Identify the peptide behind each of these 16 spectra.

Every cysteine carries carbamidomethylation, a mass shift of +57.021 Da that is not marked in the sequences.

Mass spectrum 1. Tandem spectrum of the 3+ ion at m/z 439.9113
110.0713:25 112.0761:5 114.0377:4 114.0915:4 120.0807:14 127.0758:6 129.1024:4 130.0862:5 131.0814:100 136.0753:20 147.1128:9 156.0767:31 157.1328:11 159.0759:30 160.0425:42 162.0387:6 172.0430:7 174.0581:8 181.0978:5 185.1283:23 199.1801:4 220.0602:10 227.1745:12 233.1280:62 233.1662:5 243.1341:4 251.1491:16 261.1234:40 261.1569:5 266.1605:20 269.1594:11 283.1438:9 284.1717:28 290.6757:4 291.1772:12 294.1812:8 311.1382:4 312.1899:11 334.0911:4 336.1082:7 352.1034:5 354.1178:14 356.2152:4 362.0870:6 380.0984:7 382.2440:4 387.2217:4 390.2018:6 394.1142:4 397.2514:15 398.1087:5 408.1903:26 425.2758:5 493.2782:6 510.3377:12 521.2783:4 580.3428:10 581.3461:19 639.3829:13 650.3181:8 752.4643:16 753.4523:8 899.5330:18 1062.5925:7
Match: SAPYFLEILHK
Confidence: 0.99
Mass error: -0.6 ppm
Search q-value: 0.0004
Identified fragments:
131.0814  a2
159.0759  b2
284.1717  y2
408.1903  int PYF
110.0713  imm(H)
136.0753  imm(Y)
266.1605  y2-H2O
899.5330  y7
752.4643  y6
397.2514  y3
120.0807  imm(F)
639.3829  y5
510.3377  y4
147.1128  y1
650.3181  int PYFLE
1062.5925  y8
390.2018  int FLE
493.2782  int EILH
130.0862  y1-NH3
387.2217  y9 3+
129.1024  y1-H2O
521.2783  int PYFL
356.2152  int LEI

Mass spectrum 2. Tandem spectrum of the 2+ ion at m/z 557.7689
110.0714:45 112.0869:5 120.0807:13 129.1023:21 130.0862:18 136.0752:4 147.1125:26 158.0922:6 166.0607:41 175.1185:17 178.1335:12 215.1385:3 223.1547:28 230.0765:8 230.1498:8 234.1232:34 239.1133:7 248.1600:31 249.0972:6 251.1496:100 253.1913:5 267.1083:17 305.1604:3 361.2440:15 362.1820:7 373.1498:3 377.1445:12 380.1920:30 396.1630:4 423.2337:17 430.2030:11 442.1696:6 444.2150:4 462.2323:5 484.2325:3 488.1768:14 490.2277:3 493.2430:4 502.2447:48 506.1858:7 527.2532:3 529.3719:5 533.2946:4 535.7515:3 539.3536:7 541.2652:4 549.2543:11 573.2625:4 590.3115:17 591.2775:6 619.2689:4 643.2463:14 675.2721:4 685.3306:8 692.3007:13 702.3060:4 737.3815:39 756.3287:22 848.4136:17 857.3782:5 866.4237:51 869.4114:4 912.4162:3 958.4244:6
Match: RTGDFDTFR
Confidence: 0.90
Mass error: +2.6 ppm
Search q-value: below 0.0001
Identified fragments:
423.2337  y3
175.1185  y1
692.3007  b6
120.0807  imm(F)
430.2030  b4
549.2543  precursor-NH3 2+
685.3306  y5
958.4244  y8
158.0922  y1-NH3
857.3782  y7
112.0869  imm(R-NH3)
675.2721  b6-NH3
305.1604  y2-NH3

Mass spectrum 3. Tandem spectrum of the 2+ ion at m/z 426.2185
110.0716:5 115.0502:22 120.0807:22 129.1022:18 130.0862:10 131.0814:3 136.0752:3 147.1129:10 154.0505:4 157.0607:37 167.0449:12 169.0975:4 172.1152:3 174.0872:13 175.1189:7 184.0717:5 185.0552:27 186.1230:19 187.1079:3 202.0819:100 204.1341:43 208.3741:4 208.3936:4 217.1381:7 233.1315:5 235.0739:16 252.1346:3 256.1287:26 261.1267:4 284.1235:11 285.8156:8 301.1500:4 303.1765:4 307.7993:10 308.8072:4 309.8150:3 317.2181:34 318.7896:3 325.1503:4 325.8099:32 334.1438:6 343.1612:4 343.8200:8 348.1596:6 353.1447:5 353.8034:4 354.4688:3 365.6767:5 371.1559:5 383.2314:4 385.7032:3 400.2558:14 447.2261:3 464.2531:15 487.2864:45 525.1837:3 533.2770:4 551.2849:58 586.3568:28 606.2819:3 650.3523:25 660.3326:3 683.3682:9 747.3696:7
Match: SNVSM[Oxidation]LGK
Confidence: 0.99
Mass error: +0.7 ppm
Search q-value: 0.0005
Identified fragments:
202.0819  b2
551.2849  y5
487.2864  y5-CH4SO
204.1341  y2
317.2181  y3
586.3568  y6-CH4SO
185.0552  b2-NH3
650.3523  y6
186.1230  y2-H2O
129.1022  y1-H2O
235.0739  int SM[Oxidation]
464.2531  y4
400.2558  y4-CH4SO
174.0872  a2
284.1235  b3-NH3
147.1129  y1
130.0862  y1-NH3
747.3696  y7-NH3
348.1596  int SM[Oxidation]L
334.1438  int VSM[Oxidation]
371.1559  b4-NH3
184.0717  b2-H2O
233.1315  int M[Oxidation]L-CO
533.2770  y5-H2O
301.1500  b3
261.1267  int M[Oxidation]L
187.1079  y2-NH3
447.2261  y4-NH3

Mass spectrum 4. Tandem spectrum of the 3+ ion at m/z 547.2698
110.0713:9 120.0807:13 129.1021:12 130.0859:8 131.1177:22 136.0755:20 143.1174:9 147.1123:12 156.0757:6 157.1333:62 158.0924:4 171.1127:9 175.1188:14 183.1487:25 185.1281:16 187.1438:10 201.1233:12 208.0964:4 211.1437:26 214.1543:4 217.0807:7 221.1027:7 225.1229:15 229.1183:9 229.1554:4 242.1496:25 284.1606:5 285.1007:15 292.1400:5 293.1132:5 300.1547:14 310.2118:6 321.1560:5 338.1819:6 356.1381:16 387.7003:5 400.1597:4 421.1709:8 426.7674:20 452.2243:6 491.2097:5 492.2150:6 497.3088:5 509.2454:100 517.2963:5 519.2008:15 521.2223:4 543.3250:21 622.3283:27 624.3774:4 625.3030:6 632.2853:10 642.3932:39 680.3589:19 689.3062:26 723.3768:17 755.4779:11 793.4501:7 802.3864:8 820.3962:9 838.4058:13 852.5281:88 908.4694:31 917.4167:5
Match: M[Oxidation]HAYLGLDTIGNYR
Confidence: 0.99
Mass error: +3.1 ppm
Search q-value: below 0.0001
Identified fragments:
509.2454  y4
622.3283  y5
689.3062  b6
136.0755  imm(Y)
723.3768  y6
356.1381  b3
519.2008  b4
285.1007  b2
175.1188  y1
838.4058  y7
632.2853  b5
110.0713  imm(H)
820.3962  y7-H2O
802.3864  b7
221.1027  b2-CH4SO
452.2243  y3
492.2150  y4-NH3
338.1819  y2
321.1560  y2-NH3
917.4167  b8
491.2097  a4
292.1400  b3-CH4SO
158.0924  y1-NH3

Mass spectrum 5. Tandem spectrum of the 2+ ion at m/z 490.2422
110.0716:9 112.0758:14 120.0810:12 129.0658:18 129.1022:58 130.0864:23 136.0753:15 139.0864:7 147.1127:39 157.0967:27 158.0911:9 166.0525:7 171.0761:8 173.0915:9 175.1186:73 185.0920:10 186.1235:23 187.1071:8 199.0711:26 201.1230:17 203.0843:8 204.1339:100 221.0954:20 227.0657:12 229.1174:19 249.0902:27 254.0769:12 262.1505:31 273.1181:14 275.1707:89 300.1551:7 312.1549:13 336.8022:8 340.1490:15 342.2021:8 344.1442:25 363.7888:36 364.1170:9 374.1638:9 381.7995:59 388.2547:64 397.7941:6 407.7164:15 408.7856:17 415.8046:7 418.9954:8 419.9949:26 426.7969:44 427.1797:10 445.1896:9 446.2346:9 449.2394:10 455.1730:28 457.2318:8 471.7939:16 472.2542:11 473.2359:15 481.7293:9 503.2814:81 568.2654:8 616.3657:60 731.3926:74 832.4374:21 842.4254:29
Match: M[Oxidation]TDLDLAGK
Confidence: 0.99
Mass error: +0.7 ppm
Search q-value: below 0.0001
Identified fragments:
204.1339  y2
275.1707  y3
503.2814  y5
731.3926  y7
388.2547  y4
616.3657  y6
129.1022  y1-H2O
147.1127  y1
249.0902  b2
344.1442  int DLD
130.0864  y1-NH3
186.1235  y2-H2O
832.4374  y8
221.0954  a2
229.1174  int DL
129.0658  int AG
201.1230  int DL-CO
407.7164  y8-H2O 2+
185.0920  b2-CH4SO
445.1896  int TDLD
481.7293  precursor-NH3 2+
364.1170  b3
457.2318  int DLDL
187.1071  y2-NH3
342.2021  int LDL
300.1551  int DLA

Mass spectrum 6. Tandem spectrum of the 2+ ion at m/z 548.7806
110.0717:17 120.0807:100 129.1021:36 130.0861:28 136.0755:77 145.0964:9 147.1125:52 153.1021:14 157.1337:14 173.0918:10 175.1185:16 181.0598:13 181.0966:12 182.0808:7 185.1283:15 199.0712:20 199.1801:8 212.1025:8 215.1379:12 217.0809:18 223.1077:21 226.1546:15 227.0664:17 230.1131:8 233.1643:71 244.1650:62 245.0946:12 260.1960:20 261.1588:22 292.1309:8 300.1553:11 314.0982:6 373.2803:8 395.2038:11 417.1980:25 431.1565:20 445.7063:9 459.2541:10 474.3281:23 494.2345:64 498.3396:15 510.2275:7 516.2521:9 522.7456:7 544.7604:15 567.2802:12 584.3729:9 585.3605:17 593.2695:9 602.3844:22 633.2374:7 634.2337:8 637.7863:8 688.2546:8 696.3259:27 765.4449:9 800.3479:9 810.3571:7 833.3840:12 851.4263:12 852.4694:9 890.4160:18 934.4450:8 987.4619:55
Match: EDSYQTLIK
Confidence: 0.99
Mass error: +1.7 ppm
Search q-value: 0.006
Identified fragments:
136.0755  imm(Y)
147.1125  y1
129.1021  y1-H2O
130.0861  y1-NH3
474.3281  y4
602.3844  y5
260.1960  y2
217.0809  a2
227.0664  b2-H2O
585.3605  y5-NH3
584.3729  y5-H2O
765.4449  y6
373.2803  y3
314.0982  b3-H2O

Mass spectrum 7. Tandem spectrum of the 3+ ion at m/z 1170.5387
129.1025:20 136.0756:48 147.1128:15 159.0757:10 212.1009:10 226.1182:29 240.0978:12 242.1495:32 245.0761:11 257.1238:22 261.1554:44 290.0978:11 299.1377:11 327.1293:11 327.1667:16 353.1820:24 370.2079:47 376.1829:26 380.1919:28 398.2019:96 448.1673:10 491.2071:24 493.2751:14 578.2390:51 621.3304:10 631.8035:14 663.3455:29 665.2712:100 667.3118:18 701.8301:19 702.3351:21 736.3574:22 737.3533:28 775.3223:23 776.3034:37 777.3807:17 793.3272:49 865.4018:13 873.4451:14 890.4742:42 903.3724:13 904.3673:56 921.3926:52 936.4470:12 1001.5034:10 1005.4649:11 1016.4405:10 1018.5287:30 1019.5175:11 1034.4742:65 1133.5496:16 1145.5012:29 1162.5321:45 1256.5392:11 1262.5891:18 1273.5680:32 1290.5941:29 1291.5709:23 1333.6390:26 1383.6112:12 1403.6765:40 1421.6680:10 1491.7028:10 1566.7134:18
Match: APQTPPANIQDEASASSDYYLQQLQQSSDDNK
Confidence: 0.99
Mass error: +2.2 ppm
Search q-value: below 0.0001
Identified fragments:
665.2712  y6
398.2019  b4
1034.4742  y9
904.3673  y8-NH3
921.3926  y8
578.2390  y5
793.3272  y7
136.0756  imm(Y)
370.2079  a4
1162.5321  y10
261.1554  y2
890.4742  b9
1403.6765  y12
776.3034  y7-NH3
1273.5680  y11-NH3
242.1495  int IQ
1018.5287  b10
1145.5012  y10-NH3
226.1182  int PQ
1290.5941  y11
663.3455  b7
380.1919  b4-H2O
376.1829  y3
1333.6390  b13
491.2071  y4
775.3223  y7-H2O
257.1238  int QQ
702.3351  y12 2+
129.1025  y1-H2O
1566.7134  y13
1262.5891  b12
777.3807  b8
327.1667  int PQT
1133.5496  b11
147.1128  y1
873.4451  b9-NH3
493.2751  int PPANI
903.3724  y8-H2O
865.4018  y14 2+
245.0761  int DE
290.0978  int SSD
621.3304  int PPANIQ
159.0757  int AS
1001.5034  b10-NH3
1491.7028  b15

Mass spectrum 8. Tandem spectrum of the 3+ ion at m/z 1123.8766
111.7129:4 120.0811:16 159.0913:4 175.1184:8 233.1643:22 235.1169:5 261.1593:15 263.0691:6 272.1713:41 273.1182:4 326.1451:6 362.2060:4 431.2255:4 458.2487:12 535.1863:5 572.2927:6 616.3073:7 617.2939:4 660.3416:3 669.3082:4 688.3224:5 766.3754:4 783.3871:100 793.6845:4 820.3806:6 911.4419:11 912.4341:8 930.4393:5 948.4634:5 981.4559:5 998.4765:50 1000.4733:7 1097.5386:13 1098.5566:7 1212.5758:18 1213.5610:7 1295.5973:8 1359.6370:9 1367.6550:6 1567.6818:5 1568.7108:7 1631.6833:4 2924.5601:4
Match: FLTSGQWQPHATVATLSNAM[Oxidation]DVSQPNNWPR
Confidence: 0.90
Mass error: +2.5 ppm
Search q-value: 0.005
Identified fragments:
783.3871  y6
998.4765  y8
272.1713  y2
233.1643  a2
1212.5758  y10
120.0811  imm(F)
261.1593  b2
1097.5386  y9
458.2487  y3
911.4419  y7
175.1184  y1
616.3073  b6-H2O
326.1451  int PNN
572.2927  y4
263.0691  int M[Oxidation]D
981.4559  y8-NH3
948.4634  b8
235.1169  int PH
930.4393  b8-H2O
617.2939  b6-NH3
273.1182  int SGQ
362.2060  b3
669.3082  y5-NH3
159.0913  imm(W)
431.2255  b4-H2O

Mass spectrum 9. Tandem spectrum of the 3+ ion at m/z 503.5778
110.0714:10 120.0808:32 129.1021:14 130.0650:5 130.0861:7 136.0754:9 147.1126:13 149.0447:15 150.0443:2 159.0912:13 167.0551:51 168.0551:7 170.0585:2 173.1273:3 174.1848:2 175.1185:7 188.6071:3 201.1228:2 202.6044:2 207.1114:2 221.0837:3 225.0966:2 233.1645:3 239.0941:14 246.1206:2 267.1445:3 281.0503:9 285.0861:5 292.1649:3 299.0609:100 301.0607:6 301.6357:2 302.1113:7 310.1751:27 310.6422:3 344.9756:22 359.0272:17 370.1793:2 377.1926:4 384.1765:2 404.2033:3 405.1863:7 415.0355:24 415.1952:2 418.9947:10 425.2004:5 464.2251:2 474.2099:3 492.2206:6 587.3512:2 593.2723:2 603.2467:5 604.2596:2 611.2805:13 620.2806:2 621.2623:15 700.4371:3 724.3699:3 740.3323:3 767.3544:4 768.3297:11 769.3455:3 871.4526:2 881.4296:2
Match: QGVHSEFIWDYK
Confidence: 0.90
Mass error: +1.3 ppm
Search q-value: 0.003
Identified fragments:
120.0808  imm(F)
310.1751  y2
621.2623  b6-NH3
129.1021  y1-H2O
611.2805  y4
147.1126  y1
159.0912  imm(W)
768.3297  b7-NH3
110.0714  imm(H)
136.0754  imm(Y)
405.1863  b4-NH3
130.0861  y1-NH3
492.2206  b5-NH3
425.2004  y3
404.2033  b4-H2O
724.3699  y5
267.1445  b3-H2O
310.6422  b6-H2O 2+
292.1649  y2-H2O
620.2806  b6-H2O
593.2723  y4-H2O
202.6044  b4-H2O 2+
384.1765  b7-H2O 2+
415.1952  int IWD
246.1206  b5-H2O 2+

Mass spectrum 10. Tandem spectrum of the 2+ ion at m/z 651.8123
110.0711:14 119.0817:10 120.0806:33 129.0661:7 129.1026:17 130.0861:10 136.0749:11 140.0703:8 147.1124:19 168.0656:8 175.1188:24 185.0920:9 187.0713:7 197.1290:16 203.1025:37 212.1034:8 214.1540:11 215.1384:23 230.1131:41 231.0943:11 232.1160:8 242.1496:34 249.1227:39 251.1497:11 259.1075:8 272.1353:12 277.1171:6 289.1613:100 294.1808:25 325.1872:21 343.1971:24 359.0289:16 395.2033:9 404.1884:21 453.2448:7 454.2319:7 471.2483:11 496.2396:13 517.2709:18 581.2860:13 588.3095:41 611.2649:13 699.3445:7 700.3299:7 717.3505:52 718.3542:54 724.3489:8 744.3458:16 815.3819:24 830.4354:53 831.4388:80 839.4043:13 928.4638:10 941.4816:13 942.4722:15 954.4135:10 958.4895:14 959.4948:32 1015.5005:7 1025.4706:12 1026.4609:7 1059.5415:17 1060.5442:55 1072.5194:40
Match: TEGSLAYWGYR
Confidence: 0.99
Mass error: +4.6 ppm
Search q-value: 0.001
Identified fragments:
1072.5194  y9
203.1025  a2
815.3819  y6
175.1188  y1
744.3458  y5
581.2860  y4
136.0749  imm(Y)
231.0943  b2
928.4638  y7
395.2033  y3
1015.5005  y8

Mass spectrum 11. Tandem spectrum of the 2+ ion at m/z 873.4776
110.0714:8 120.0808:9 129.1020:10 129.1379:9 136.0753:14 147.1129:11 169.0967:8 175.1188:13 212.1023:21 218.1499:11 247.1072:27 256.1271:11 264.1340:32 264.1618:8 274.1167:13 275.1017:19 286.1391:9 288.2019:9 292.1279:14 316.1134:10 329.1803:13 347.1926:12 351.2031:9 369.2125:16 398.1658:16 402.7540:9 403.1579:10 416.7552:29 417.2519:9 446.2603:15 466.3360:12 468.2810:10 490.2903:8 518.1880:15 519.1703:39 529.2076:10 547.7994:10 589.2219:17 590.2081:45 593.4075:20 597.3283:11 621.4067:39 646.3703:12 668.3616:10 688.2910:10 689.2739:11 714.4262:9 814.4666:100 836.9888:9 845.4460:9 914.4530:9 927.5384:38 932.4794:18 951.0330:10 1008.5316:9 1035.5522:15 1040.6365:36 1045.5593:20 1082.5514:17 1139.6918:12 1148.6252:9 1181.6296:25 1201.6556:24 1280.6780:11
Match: QYEDAVLLPASLVEAK
Confidence: 0.90
Mass error: +9.1 ppm
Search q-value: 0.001
Identified fragments:
814.4666  y8
590.2081  b5-NH3
519.1703  b4-NH3
1040.6365  y10
264.1340  a2
275.1017  b2-NH3
932.4794  b8
589.2219  b5-H2O
1082.5514  b10-H2O
369.2125  int LPAS
518.1880  b4-H2O
446.2603  y4
136.0753  imm(Y)
292.1279  b2
274.1167  b2-H2O
329.1803  y3-H2O
347.1926  y3
1139.6918  y11
646.3703  y6
597.3283  int PASLVE
689.2739  b6-NH3
256.1271  int PAS
147.1129  y1
218.1499  y2
468.2810  int PASLV
129.1020  y1-H2O
688.2910  b6-H2O
403.1579  b3-H2O
316.1134  int EDA
286.1391  int DAV
914.4530  b8-H2O
169.0967  int PA

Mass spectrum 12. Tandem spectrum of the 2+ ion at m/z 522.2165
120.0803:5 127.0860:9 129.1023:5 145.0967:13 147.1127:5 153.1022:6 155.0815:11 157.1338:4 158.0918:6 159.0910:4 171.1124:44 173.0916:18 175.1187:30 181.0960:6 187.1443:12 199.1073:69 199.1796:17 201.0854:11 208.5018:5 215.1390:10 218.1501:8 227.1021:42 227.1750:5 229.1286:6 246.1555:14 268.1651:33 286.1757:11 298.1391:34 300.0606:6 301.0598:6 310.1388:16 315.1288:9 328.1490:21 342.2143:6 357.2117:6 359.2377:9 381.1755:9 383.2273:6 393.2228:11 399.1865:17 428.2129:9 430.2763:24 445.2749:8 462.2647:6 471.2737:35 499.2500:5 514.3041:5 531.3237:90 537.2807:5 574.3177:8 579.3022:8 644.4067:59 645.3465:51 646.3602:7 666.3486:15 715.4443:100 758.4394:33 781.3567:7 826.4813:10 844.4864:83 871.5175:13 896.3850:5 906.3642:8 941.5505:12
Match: M[Oxidation]DDSWFAR
Confidence: 0.90
Mass error: +0.6 ppm
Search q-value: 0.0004
Identified fragments:
175.1187  y1
246.1555  y2
393.2228  y3
579.3022  y4
781.3567  y6
229.1286  y2-NH3
158.0918  y1-NH3
120.0803  imm(F)
896.3850  y7
159.0910  imm(W)

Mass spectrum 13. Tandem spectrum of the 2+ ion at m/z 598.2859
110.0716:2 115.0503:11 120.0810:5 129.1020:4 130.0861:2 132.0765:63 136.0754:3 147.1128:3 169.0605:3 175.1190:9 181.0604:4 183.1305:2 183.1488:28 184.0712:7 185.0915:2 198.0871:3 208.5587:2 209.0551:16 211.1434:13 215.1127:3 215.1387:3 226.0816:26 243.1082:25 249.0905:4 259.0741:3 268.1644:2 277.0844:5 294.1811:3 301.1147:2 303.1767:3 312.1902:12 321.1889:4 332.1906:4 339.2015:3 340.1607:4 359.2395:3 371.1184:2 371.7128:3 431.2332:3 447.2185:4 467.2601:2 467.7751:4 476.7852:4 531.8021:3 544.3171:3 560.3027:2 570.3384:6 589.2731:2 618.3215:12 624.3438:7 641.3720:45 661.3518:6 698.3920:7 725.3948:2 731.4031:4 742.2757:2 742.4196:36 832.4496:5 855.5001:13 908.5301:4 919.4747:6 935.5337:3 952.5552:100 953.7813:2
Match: M[Oxidation]ESTLGSDLAR
Confidence: 0.90
Mass error: +1.8 ppm
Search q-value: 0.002
Identified fragments:
618.3215  y6
175.1190  y1
919.4747  y9
832.4496  y8
277.0844  b2
249.0905  a2
731.4031  y7
359.2395  y3
259.0741  b2-H2O
589.2731  precursor-H2O 2+

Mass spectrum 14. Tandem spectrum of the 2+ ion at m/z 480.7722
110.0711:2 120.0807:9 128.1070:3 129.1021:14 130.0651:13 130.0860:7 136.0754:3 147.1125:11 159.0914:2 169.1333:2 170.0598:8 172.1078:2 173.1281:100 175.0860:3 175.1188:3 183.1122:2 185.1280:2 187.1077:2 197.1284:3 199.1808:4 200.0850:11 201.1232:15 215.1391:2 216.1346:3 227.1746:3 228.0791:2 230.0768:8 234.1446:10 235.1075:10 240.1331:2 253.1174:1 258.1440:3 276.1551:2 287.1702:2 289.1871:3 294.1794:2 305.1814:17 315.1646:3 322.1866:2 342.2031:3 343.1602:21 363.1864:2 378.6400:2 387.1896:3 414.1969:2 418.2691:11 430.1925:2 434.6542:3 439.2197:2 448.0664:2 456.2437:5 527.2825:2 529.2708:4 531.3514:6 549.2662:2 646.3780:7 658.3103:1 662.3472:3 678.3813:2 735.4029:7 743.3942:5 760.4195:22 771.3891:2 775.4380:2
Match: SLNDIIASK
Confidence: 0.99
Mass error: +1.1 ppm
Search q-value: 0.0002
Identified fragments:
173.1281  a2
760.4195  y7
343.1602  int LND
305.1814  y3
201.1232  b2
129.1021  y1-H2O
147.1125  y1
418.2691  y4
234.1446  y2
230.0768  int ND
130.0860  y1-NH3
646.3780  y6
531.3514  y5
743.3942  y7-NH3
456.2437  int LNDI
199.1808  int II-CO
227.1746  int II
315.1646  b3
216.1346  y2-H2O
342.2031  int DII
185.1280  int IA
287.1702  a3
430.1925  b4
183.1122  b2-H2O

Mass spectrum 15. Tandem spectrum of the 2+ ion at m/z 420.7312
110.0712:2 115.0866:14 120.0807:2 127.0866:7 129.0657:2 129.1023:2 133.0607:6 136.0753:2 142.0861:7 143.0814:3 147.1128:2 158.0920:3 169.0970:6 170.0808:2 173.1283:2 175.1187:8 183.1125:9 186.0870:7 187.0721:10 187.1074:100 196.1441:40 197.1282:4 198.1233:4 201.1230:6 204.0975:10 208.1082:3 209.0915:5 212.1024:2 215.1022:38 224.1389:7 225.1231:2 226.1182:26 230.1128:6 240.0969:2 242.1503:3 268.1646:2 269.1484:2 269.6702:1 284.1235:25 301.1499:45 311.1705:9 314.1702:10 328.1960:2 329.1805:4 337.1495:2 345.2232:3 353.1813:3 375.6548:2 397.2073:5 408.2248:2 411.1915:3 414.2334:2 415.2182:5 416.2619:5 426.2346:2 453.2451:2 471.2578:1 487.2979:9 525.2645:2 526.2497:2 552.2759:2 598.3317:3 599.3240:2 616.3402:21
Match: [Gln->pyro-Glu]-QIEAAGLR
Confidence: 0.90
Mass error: -2.7 ppm
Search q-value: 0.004
Identified fragments:
616.3402  y6
487.2979  y5
175.1187  y1
416.2619  y4
197.1282  a2
158.0920  y1-NH3
598.3317  y6-H2O
345.2232  y3
328.1960  y3-NH3
225.1231  b2

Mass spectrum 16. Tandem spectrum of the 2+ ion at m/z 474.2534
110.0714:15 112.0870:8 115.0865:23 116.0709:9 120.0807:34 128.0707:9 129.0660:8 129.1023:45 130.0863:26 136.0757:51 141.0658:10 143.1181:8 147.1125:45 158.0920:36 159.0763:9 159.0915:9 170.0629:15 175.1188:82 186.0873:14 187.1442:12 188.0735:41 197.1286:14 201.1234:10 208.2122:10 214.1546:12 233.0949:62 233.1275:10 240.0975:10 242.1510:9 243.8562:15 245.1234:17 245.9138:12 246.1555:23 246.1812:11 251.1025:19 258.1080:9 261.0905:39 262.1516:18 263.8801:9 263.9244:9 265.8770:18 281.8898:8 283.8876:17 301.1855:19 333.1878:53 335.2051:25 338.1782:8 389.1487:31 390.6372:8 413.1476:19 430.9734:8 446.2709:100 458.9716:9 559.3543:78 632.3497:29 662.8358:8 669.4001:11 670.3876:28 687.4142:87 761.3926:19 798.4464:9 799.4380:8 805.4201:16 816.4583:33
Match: MEQILASR
Confidence: 0.99
Mass error: +1.7 ppm
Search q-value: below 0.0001
Identified fragments:
446.2709  y4
687.4142  y6
175.1188  y1
559.3543  y5
233.0949  a2
333.1878  y3
261.0905  b2
158.0920  y1-NH3
816.4583  y7
389.1487  b3
670.3876  y6-NH3
335.2051  y6-H2O 2+
262.1516  y2
245.1234  y2-NH3
214.1546  int QI-CO
669.4001  y6-H2O
141.0658  int AS-H2O
240.0975  int EQ-H2O
798.4464  y7-H2O
258.1080  int EQ
159.0763  int AS
242.1510  int QI
799.4380  y7-NH3
112.0870  imm(R-NH3)

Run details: Proteins were digested with trypsin. How were the spectra acquired? On Q Exactive, using HCD.